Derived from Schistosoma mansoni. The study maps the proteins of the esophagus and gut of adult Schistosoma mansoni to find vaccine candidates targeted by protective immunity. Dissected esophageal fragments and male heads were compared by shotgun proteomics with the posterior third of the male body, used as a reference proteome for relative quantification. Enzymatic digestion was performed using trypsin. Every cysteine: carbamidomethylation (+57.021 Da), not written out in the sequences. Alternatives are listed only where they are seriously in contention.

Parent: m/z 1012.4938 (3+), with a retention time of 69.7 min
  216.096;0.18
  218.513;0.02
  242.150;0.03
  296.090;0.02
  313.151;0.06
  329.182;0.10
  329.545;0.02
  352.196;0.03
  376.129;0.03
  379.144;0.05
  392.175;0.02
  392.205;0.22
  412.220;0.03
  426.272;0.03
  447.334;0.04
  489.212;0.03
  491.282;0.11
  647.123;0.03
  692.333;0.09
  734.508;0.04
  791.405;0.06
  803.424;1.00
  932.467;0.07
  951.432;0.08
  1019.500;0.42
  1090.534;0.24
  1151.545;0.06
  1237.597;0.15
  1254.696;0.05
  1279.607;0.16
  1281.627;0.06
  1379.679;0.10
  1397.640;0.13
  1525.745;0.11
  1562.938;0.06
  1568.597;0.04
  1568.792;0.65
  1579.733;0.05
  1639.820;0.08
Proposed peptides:
1) SQIMQPHSELQVFLCFASEPSQVSSAK (prob. 90%)
Molecular formula: C132H207N35O43S2
Theoretical neutral mass: 3034.4528 Da
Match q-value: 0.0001
From protein: LTD domain-containing protein (A0A5K4FB57)
Organism: Schistosoma mansoni
Precursor neutral mass: 3034.460 Da
Stretches of unproven order: S1-Q2, M4-L10, V12-F13, P20-Q22, V23-K27
Identified fragments:
803.424: y8
1019.500: y10
1090.534: y11
216.096: b2
1279.607: b11
1237.597: y12
1397.640: y13
1525.745: b13
491.282: y5
329.182: b3
692.333: internal PHSELQ
932.467: y9
313.151: internal PSQ
1151.545: b10
379.144: internal CFA
412.220: internal PSQV
242.150: internal QI